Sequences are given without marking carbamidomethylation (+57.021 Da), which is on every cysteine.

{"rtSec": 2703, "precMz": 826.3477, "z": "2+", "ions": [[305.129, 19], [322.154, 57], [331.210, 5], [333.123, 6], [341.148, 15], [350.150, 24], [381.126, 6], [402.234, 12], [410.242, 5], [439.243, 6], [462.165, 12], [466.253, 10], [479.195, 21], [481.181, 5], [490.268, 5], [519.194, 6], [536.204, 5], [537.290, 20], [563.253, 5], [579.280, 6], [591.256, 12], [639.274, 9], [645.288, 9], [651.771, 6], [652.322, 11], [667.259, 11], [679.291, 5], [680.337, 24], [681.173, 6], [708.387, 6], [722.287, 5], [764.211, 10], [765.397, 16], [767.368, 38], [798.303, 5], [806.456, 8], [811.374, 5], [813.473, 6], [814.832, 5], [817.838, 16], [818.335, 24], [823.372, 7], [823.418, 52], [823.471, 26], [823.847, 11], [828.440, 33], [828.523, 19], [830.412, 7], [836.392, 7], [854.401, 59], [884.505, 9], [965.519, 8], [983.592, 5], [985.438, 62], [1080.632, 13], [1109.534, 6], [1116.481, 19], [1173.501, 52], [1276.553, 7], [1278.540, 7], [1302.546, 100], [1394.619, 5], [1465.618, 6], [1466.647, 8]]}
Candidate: WYEGMMSSGYEGVR
Estimated probability: 0.99
Could also be: none in contention
Theoretical neutral mass: 1650.6807 Da
Precursor error: +0.1 ppm
Intensity explained: 53%
Backbone bonds with an ion: 9 of 13
Protein match: Magnesium-chelatase subunit ChlH, chloroplastic (CHLH, Q9FNB0)
Position in protein: 1277-1290
Protein's organism: Arabidopsis thaliana
Precursor neutral mass: 1650.681 Da
Peak annotations:
a2	322.154
y3	331.210
b2	350.150
b3	479.195
b4	536.204
y12^2	651.771
b5	667.259
y6	680.337
y7	767.368
b6	798.303
parent-NH3^2	817.838
parent-NH3^2 13C	818.335
y8-H2O	836.392
y8	854.401
y9	985.438
y10	1116.481
y11	1173.501
y12	1302.546
y13	1465.618
Probably co-isolated: EDGVQGHPVSASTEPVAVEPDILK (3+, m/z 825.42): y7 813.473, y8 884.505, y10 1080.632, b14 1394.619

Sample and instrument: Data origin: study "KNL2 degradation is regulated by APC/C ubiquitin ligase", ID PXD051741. Taxon: Arabidopsis thaliana. Recorded for this sample: extract: IgG bead affinity purification, in-gel tryptic digest. For digestion, trypsin was used. Data were collected on maXis.